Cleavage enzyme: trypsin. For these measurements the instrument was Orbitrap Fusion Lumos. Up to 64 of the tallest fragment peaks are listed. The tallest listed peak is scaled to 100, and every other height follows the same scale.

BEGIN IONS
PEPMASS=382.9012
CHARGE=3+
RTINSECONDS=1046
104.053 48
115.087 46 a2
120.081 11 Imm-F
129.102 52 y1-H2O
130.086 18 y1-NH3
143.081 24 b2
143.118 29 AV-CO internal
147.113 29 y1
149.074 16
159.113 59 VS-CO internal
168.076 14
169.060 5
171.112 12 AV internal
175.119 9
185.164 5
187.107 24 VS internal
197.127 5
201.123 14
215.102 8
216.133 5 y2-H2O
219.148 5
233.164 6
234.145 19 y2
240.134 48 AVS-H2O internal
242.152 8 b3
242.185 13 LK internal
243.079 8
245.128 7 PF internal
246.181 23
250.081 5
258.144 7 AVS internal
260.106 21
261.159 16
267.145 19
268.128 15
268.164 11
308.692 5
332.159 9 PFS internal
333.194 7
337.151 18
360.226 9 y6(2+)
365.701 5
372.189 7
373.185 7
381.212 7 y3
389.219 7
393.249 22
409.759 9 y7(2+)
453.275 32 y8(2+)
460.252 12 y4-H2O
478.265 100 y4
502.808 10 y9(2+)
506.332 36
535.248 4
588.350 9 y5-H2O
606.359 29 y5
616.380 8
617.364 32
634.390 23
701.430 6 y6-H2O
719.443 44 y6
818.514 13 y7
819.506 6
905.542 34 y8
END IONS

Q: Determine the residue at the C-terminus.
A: Residue: lysine (K).

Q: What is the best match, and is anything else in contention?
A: AAVSVLKPFSK
Estimated probability: 99%